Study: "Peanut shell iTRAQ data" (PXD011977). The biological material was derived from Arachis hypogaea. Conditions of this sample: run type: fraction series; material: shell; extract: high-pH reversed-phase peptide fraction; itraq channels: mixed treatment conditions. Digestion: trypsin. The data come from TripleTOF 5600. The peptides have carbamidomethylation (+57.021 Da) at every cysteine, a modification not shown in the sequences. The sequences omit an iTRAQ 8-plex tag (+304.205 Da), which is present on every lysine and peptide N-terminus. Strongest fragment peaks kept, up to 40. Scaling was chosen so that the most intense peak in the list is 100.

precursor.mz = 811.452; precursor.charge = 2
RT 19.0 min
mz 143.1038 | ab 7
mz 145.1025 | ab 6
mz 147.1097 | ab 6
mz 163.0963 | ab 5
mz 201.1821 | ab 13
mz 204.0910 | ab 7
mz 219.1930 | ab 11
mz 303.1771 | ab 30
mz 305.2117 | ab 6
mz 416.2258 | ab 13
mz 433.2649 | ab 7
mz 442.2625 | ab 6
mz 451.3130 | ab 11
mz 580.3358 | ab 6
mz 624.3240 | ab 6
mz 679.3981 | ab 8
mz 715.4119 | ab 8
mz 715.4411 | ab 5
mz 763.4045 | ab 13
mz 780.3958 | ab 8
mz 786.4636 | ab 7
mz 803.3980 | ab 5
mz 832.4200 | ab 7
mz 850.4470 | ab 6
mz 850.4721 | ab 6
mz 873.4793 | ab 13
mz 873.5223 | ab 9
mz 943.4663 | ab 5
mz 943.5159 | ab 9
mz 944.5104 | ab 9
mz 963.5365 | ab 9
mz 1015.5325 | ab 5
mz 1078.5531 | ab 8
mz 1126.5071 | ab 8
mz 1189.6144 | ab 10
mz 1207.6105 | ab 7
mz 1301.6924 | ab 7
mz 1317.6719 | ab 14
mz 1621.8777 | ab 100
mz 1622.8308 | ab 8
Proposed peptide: QFVGGNLALDQR, probability 0.90
Mods: only the fixed ones; Formula: C64[13C]7H116N21[15N]O21; Calculated monoisotopic mass: 1620.8891 Da; Matched intensity: 42%; Neutral mass: 1620.889 Da
Ion assignments:
m/z 303.18: y2
m/z 715.41: y6
m/z 1189.61: y11
m/z 433.26: b1
m/z 580.34: b2
m/z 679.40: b3
m/z 1301.69: b10-H2O
m/z 1621.88: p
m/z 305.21: intact tag